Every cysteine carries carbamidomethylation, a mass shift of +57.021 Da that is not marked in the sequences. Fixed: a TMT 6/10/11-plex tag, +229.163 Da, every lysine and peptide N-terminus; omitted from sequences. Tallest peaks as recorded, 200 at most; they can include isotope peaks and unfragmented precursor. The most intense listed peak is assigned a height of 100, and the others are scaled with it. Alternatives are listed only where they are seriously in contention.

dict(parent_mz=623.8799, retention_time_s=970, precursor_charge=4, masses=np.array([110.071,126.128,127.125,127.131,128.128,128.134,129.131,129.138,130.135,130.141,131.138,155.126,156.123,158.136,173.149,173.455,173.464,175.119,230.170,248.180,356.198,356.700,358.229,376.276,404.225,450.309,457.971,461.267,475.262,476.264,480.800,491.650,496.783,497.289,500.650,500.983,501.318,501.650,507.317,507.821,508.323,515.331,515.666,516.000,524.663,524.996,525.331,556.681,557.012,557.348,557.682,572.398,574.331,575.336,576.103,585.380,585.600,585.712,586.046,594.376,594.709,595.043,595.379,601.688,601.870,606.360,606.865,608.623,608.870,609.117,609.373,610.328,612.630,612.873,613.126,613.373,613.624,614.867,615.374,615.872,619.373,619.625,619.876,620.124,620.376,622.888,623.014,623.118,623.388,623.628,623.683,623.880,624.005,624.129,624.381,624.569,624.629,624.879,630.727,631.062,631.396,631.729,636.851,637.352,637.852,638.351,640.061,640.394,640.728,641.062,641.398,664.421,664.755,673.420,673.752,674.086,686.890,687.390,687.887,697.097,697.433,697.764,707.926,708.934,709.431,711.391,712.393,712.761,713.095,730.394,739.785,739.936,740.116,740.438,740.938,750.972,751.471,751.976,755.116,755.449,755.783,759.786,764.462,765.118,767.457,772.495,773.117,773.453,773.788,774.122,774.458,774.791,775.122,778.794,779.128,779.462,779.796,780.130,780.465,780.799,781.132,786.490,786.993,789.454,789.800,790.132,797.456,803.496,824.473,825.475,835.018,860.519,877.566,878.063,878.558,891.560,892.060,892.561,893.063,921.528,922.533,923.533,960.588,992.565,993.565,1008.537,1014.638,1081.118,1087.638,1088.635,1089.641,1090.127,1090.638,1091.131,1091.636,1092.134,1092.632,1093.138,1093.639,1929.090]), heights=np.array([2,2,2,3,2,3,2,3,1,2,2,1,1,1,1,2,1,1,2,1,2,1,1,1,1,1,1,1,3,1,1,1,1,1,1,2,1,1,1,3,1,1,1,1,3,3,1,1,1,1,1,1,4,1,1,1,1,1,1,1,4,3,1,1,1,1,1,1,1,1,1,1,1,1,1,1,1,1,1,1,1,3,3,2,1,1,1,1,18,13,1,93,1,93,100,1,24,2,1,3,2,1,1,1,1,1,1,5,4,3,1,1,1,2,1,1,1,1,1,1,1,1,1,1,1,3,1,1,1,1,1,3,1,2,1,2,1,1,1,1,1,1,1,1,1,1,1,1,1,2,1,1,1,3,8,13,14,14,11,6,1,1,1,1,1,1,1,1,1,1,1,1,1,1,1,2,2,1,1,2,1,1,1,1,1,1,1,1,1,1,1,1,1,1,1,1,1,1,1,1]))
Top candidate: QAIKDKEAPLHVAQTR (0.99)
PTMs: only the fixed ones | Chemical formula: C102[13C]12H193N28[15N]3O30 | Protein: Tektin-4 (TEKT4, Q8WW24) | Residues: 329-344 | Observed mass: 2491.490 Da
What each peak is: 110.071 [imm. H], 126.128 [reporter], 127.125 [reporter], 127.131 [reporter], 128.128 [reporter], 128.134 [reporter], 129.131 [reporter], 129.138 [reporter], 130.135 [reporter], 130.141 [reporter], 131.138 [reporter], 175.119 [y1], 230.170 [whole tag], 356.198 [y6^2], 356.700 [y6^2+i], 358.229 [b1], 404.225 [y3], 450.309 [b4^2], 457.971 [b6^3], 461.267 [y8^2], 475.262 [y4], 476.264 [y4+i], 496.783 [y9^2], 497.289 [y9^2+i], 500.983 [b7^3], 501.318 [b7^3+i], 501.650 [b7^3+2i], 507.821 [b5^2], 508.323 [b5^2+i], 524.663 [b8^3], 524.996 [b8^3+i], 525.331 [b8^3+2i], 557.012 [b9^3], 557.348 [b9^3+i], 557.682 [b9^3+2i], 574.331 [y5], 575.336 [y5+i], 594.709 [b10^3], 595.043 [b10^3+i], 595.379 [b10^3+2i], 619.373 [prec-H2O^4], 619.625 [prec-NH3^4], 619.876 [prec-NH3^4+i], 620.124 [prec-NH3^4+2i], 620.376 [prec-NH3^4+3i], 623.880 [prec^4], 624.129 [prec^4+i], 624.381 [prec^4+2i], 624.629 [prec^4+3i], 640.394 [b11^3], 640.728 [b11^3+i], 641.062 [b11^3+2i], 641.398 [b11^3+3i], 673.420 [b12^3], 673.752 [b12^3+i], 674.086 [b12^3+2i], 697.097 [b13^3], 697.433 [b13^3+i], 697.764 [b13^3+2i], 711.391 [y6], 712.393 [y6+i], 739.785 [b14^3], 739.936 [y11^2], 740.116 [b14^3+i], 740.438 [y11^2+i], 740.938 [y11^2+2i], 750.972 [b7^2], 751.471 [b7^2+i], 751.976 [b7^2+2i], 786.490 [b8^2], 786.993 [b8^2+i], 797.456 [y12^2], 824.473 [y7], 825.475 [y7+i], 835.018 [b9^2], 891.560 [b10^2], 892.060 [b10^2+i], 892.561 [b10^2+2i], 893.063 [b10^2+3i], 921.528 [y8], 922.533 [y8+i], 923.533 [y8+2i], 992.565 [y9], 993.565 [y9+i], 1014.638 [b5]

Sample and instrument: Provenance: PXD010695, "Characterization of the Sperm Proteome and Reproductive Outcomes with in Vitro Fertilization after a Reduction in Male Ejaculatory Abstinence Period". Derived from Homo sapiens. Recorded for this sample: material: sperm from semen; clinical group: normal. Proteolysis was carried out with trypsin. Fragmentation was carried out by HCD, with Orbitrap Fusion as the instrument.